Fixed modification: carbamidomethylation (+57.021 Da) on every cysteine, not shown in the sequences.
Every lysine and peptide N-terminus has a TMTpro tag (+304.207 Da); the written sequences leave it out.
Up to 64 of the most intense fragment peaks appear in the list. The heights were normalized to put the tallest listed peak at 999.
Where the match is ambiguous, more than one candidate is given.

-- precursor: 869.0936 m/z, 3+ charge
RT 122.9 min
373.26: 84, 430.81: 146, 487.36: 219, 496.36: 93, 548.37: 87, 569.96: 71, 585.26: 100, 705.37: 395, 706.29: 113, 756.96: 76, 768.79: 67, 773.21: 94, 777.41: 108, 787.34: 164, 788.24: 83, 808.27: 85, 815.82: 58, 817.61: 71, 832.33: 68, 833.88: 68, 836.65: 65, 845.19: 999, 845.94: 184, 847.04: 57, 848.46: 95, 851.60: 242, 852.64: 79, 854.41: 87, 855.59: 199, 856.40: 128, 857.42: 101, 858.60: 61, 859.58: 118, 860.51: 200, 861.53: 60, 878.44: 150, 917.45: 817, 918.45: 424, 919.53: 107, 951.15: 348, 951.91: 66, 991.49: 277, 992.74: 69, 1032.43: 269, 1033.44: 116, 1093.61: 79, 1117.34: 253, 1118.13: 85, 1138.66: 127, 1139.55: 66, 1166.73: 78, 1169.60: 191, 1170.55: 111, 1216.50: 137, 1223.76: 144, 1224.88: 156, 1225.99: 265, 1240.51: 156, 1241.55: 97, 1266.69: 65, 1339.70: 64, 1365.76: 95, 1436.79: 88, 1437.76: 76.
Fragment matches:
mz,ion
373.26,y3
705.37,y6
917.45,y8
1032.43,y9
1169.60,y10
585.26,y10^2
1240.51,y11
1339.70,y12
808.27,y14^2
1093.61,y19^2
777.41,b4
878.44,b5
991.49,b6
1138.66,b7
1266.69,b8
1365.76,b9
1436.79,b10
787.34,b11^2
845.19,b12^2
951.15,b14^2
1117.34,b17^2
1166.73,b18^2
1216.50,b19^2
855.59,y15-H2O^2
860.51,b5-H2O
706.29,y6 13C
861.53,b5-H2O 13C
918.45,y8 13C
1033.44,y9 13C
1139.55,b7 13C
1170.55,y10 13C
1241.55,y11 13C
1437.76,b10 13C
First choice: DVEETLFQVAHDPDCGDVVR, 0.99
Modified residues: only the fixed ones | Mass error: +5.3 ppm | Intensity explained: 67% | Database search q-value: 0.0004 | Residues whose order the peaks leave open: V2-E4, P13-D14, C15-D17

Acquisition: Organism(s): Homo sapiens. The sample: strain: HEK293A; material: cells; extract: streptavidin pulldown of biotinylated proteins; multiplexed conditions: Galphaq(Q209L)-TurboID, Galphaq(wild type)-TurboID, TurboID-CaaX control. Protein cleavage by trypsin. How were the spectra acquired? On Orbitrap Fusion, using CID. Expect fragment mass errors of up to 0.5 m/z.